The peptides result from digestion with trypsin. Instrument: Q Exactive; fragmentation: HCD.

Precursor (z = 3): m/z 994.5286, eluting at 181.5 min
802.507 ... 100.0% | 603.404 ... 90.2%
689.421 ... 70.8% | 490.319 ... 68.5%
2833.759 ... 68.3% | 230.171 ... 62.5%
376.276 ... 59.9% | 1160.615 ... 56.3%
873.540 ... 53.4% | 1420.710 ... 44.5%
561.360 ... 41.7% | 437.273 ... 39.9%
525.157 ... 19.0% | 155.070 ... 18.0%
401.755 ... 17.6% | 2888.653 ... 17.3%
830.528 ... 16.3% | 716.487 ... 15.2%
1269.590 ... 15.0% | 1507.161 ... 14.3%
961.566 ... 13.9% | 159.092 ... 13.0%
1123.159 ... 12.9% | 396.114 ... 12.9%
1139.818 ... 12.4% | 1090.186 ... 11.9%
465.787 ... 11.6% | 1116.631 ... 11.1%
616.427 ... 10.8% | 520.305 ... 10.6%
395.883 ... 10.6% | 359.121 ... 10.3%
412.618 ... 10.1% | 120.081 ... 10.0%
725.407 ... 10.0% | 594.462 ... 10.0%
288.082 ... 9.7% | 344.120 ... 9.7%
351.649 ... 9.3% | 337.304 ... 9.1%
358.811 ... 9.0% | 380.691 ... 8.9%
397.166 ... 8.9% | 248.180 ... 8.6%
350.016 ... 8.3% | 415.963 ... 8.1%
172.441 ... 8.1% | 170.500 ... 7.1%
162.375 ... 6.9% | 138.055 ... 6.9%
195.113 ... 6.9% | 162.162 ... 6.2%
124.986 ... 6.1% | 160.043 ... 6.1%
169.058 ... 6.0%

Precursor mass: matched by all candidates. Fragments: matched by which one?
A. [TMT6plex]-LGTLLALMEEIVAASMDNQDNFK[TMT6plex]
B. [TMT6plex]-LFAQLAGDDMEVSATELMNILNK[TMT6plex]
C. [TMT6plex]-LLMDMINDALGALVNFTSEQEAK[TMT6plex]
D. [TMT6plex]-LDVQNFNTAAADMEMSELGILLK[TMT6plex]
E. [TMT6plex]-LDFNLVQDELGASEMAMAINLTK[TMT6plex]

Result: B, [TMT6plex]-LFAQLAGDDMEVSATELMNILNK[TMT6plex]. Counting the matched b and y ions gives 1 for A, 12 for B, 1 for C, 1 for D and 1 for E.

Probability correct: 99%
Marked peaks:
802.51  b5
603.40  y3
689.42  b4
490.32  b2
230.17  tag ion
376.28  y1
1160.62  b9
873.54  b6
1420.71  b11
561.36  b3
830.53  y5
716.49  y4
961.57  y6
359.12  int AGDD
120.08  imm. F
288.08  int GDD